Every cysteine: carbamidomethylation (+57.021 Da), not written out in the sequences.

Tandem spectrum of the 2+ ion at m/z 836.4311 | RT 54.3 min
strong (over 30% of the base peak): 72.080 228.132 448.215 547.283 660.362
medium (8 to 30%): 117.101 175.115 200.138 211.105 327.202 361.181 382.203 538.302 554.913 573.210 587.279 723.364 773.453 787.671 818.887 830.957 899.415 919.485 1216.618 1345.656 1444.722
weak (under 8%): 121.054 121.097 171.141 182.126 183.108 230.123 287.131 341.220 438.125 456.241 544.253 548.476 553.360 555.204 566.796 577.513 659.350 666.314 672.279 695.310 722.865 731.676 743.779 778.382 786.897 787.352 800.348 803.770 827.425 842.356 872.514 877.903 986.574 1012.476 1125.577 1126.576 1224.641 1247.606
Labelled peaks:
361.181,y3
448.215,y4
547.283,y5
660.362,y6
773.453,y7
872.514,y8
986.574,y9
1216.618,y11
1345.656,y12
1444.722,y13
722.865,y13 2+
786.897,y14 2+
228.132,b2
327.202,b3
456.241,b4
800.348,b7
899.415,b8
1012.476,b9
1125.577,b10
1224.641,b11
287.131,y2-NH3
778.382,y14-NH3 2+
211.105,b2-NH3
200.138,a2
827.425,precursor-H2O 2+
72.080,immonium V
723.364,y13 2+ isotope
1126.576,b10 isotope
Interpretation: VQVEDDNVLLVSGER (high)
Molecular formula: C70H118N20O27
Precursor mass error: +0.1 ppm
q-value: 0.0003
Observed mass: 1670.848 Da
Order not shown by the fragments: G13-R15

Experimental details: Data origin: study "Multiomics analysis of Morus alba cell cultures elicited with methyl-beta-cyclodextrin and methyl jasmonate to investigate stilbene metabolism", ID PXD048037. The sample was taken from Morus alba. Sample details: material: suspension culture cells; extract: total protein, phenol extraction, tryptic digest; treatment: control (unelicited); time: 72 h. Digestion was done with trypsin. Mass spectrometer: 6550 iFunnel Q-TOF LC/MS. Fragmentation method: CID.